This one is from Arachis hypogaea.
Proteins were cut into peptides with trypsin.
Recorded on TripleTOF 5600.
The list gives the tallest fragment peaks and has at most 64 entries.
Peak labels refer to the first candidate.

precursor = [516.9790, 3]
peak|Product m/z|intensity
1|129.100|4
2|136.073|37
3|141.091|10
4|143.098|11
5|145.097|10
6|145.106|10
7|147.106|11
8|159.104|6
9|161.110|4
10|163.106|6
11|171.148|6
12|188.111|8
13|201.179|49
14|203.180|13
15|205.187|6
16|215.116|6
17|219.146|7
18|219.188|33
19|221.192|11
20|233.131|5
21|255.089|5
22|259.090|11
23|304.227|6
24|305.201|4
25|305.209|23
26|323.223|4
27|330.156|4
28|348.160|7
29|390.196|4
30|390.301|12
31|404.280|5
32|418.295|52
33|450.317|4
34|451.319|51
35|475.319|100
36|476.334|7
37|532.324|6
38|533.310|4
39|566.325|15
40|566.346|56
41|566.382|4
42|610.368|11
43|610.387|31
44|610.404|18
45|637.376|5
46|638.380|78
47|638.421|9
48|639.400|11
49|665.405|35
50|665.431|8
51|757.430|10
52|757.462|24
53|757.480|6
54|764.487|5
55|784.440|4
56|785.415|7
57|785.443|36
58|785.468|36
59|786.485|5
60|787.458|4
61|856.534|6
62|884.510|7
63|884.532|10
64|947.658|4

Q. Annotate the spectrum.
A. immonium Y 136.07; a1 390.30; b1 418.30; y1 451.32; b2 475.32; y7(2+) 566.33; y2 566.35; a3 610.39; b3 638.38; y3 665.41; y4 764.49; b4 785.44; b5 884.51

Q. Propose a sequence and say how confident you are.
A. [iTRAQ8plex]-LGYFVVDK[iTRAQ8plex]
Assignment confidence: almost certain, 99%

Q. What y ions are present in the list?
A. y1, y2, y3, y4 and y7.

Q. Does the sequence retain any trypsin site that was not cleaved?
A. No.